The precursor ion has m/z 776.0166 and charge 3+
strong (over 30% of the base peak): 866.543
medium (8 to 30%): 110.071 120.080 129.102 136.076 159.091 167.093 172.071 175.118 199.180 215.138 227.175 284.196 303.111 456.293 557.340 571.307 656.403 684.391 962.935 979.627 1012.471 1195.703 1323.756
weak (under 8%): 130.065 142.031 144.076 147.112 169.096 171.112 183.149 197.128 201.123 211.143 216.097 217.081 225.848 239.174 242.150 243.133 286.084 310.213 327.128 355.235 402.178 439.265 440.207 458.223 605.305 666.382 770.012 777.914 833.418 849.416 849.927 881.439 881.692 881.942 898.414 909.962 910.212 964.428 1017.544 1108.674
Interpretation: NGMVEDWDSFQAILDH[Carbamidomethyl]TYK (confidence 35%)
Fragment ions: b3 at 303.11; y16 2+ at 1012.47; y15 2+ at 962.94; b2 at 172.07; imm F at 120.08; imm W at 159.09; imm H at 110.07; y1-H2O at 129.10; imm Y at 136.08; y14 2+ at 898.41; a2 at 144.08; b4 at 402.18; y6 at 833.42; precursor-H2O 3+ at 770.01; y1 at 147.11; y4 at 605.31; b3-NH3 at 286.08

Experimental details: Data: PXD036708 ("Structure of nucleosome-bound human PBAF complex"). Organism of origin: Homo sapiens. Experimental condition: strain: Expi293F; material: purified recombinant PBAF complex bound to acetylated nucleosome; treatment: DSS cross-linking with ADP-BeF3. Digestion was done with trypsin. Acquisition: HCD on Q Exactive.